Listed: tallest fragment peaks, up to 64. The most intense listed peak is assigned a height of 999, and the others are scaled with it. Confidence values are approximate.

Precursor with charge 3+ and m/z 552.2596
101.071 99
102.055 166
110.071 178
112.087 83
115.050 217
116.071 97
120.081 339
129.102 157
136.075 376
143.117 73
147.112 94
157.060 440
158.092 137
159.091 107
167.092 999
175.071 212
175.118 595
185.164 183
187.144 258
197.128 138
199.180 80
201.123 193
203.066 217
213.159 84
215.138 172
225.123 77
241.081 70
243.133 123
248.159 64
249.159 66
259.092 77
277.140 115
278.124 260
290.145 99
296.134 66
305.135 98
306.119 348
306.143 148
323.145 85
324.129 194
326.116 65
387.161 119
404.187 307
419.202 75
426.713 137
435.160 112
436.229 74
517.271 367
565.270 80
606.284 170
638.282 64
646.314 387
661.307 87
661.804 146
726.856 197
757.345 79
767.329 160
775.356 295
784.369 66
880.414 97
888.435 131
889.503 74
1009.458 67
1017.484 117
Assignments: 101.071 = imm. Q | 102.055 = imm. E | 110.071 = imm. H | 112.087 = imm. R-17 | 158.092 = y1-17 | 175.071 = a2 | 175.118 = y1 | 203.066 = b2 | 290.145 = y2 | 387.161 = y3-17 | 404.187 = y3 | 436.229 = internal IQH[Carbamidomethyl] | 517.271 = y4 | 565.270 = internal IQH[Carbamidomethyl]E | 606.284 = y9(2+) | 638.282 = b5 | 646.314 = y5 | 661.307 = y10-18(2+) | 661.804 = y10-17(2+) | 726.856 = y11(2+) | 757.345 = y6-18 | 767.329 = b6 | 775.356 = y6 | 784.369 = y12(2+) | 880.414 = b7 | 888.435 = y7 | 1009.458 = b8 | 1017.484 = y8
Peptide call: SDIQH[Carbamidomethyl]ELEELNDR
Est. probability: 90%
Modified residues: carbamidomethylation on H5
Precursor error: -1.5 ppm
Intensity explained: 43%
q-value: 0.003
Order taken from the database: I3-Q4

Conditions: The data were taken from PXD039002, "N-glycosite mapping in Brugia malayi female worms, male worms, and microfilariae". The sample was sourced from Brugia malayi. Worm lysis in SDS/DTT, FASP trypsin digestion, optional Fbs1-GYR N-glycopeptide enrichment, PNGase F deglycosylation in 18O water; nanoLC C18 (Aurora 25 cm) 180 min gradient, Q Exactive, top-10 stepped-energy HCD, technical triplicates. Sample conditions: material: microfilariae; time: microfilariae; treatment: PNGase F deglycosylation in 18O water; extract: total tryptic peptides (no enrichment). Proteins were subjected to digestion with trypsin. For these measurements the instrument was Q Exactive and fragmentation was done by HCD.